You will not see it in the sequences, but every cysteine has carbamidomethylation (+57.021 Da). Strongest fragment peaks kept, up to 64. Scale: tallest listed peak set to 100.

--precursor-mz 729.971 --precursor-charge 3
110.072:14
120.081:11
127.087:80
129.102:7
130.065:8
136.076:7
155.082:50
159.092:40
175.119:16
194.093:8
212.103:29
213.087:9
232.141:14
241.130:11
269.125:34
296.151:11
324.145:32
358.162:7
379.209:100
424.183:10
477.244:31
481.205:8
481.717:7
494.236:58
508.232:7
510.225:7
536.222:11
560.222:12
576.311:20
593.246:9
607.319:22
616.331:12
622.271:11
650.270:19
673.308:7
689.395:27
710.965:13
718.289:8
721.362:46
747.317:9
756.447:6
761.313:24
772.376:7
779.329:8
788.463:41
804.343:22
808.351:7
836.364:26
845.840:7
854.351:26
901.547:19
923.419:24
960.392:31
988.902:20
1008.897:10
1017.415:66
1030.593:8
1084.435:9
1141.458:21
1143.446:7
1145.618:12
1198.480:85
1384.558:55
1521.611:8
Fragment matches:
110.07: imm(H)
120.08: imm(F)
127.09: a2
155.08: b2
159.09: imm(W)
175.12: y1
194.09: b3-H2O
212.10: b3
213.09: PD internal
232.14: y2
241.13: a4
269.13: b4
296.15: WH-CO internal
324.15: WH internal
379.21: y3
424.18: PGGPD internal
481.21: b6
494.24: y4
510.23: WHW internal
536.22: PDWH internal
607.32: y5
710.97: y19^3
761.31: y13^2
779.33: PDWHWG internal
804.34: b8
845.84: y14-NH3^2
854.35: y14^2
960.39: y16^2
988.90: y17^2
1008.90: y18-NH3^2
1017.42: y18^2
1084.44: y9
1141.46: y10
1198.48: y11
1384.56: y12
1521.61: y13
Top candidate: GPGGPDWHWGGCSDN[Deamidated]IDFGR
Confidence: very strong
Formula: C95H126N28O31S
Calculated mass: 2186.8865 Da
Protein match: Proto-oncogene Wnt-1 (WNT1, P04628)
Position in protein: 159-178
Protein's organism: Homo sapiens
Precursor neutral mass: 2186.891 Da
Order not fixed by the main ion series: P5-D6, C12-N15

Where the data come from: Sample from Homo sapiens. Enzymatic digestion was performed using trypsin. Acquired with HCD fragmentation.